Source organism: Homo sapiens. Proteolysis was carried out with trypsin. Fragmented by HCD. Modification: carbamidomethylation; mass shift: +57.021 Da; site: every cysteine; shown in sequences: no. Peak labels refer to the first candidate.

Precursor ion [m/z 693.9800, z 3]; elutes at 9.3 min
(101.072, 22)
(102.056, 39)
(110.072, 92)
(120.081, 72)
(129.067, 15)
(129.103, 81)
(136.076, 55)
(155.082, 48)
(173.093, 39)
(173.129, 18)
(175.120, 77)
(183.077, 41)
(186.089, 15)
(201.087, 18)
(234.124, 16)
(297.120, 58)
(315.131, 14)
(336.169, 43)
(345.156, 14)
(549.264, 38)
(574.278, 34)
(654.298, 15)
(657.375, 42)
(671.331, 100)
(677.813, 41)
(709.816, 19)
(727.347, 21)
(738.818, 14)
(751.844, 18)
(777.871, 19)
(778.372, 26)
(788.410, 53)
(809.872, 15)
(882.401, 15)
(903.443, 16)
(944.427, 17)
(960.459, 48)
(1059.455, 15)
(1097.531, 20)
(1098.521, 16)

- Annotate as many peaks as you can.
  [(101.072, "Q immonium"), (102.056, "a(1)"), (110.072, "H immonium"), (120.081, "F immonium"), (173.093, "a(2)"), (175.120, "y(1)"), (183.077, "b(2)-H2O"), (186.089, "int AN"), (201.087, "b(2)"), (297.120, "b(3)-H2O"), (315.131, "b(3)"), (549.264, "y(9)++"), (657.375, "y(5)"), (677.813, "y(12)-CH4SO++"), (709.816, "y(12)++"), (777.871, "y(14)-CH4SO++"), (778.372, "y(14)-CH4SO++ isotope"), (788.410, "y(6)"), (809.872, "y(14)++"), (903.443, "y(7)"), (960.459, "y(8)"), (1097.531, "y(9)")]

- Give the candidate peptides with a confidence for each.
  EANFTVSSM(ox)HGDMPQKER
Reliability: very high, 99%
Close rivals: none close